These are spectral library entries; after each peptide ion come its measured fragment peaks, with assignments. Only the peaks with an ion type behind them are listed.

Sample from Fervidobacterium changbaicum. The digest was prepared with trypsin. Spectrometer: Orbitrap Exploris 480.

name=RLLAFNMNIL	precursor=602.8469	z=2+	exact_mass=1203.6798
Mass,height,annotation
120.0806,41,imm. F
132.1018,10,y1+
245.1858,12,y2+
246.0913,10,int NM
358.2153,4,b6++
383.2764,9,b3+
454.3113,26,b4+
472.2444,5,b8-NH3++
537.2994,8,b9++
687.4308,4,a6+
715.4251,73,b6+
818.4714,18,a7+
846.4611,37,b7+
932.5134,24,a8+
960.5071,100,b8+
Confidence: almost certain, 99%

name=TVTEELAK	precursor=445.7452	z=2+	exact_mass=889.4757
Mass,height,annotation
129.1019,14,y1-H2O+
130.0864,4,y1-NH3+
147.1126,9,y1+
173.1283,100,a2+
183.1129,1,b2-H2O+
200.1391,2,y2-H2O+
201.1231,14,b2+
218.1499,9,y2+
331.2338,7,y3+
360.1397,14,int TEE
386.2143,1,y7-H2O++
436.7377,2,precursor-H2O++
442.2639,2,y4-H2O+
460.2766,6,y4+
473.2220,4,int TEEL
589.3188,4,y5+
672.3498,2,y6-H2O+
690.3663,44,y6+
789.4354,2,y7+
Confidence: almost certain, 99%

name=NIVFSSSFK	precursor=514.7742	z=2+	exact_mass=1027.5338
Mass,height,annotation
120.0807,36,imm. F
129.1022,18,y1-H2O+
130.0862,4,y1-NH3+
147.1127,12,y1+
185.1644,6,int IV-CO
200.1392,100,a2+
213.1599,4,int IV
228.1340,23,b2+
294.1807,10,y2+
327.2027,5,b3+
334.1765,2,int VFS
381.2124,7,y3+
468.2451,9,y4+
555.2778,15,y5+
702.3429,33,y6+
801.4139,45,y7+
Confidence: almost certain, 99%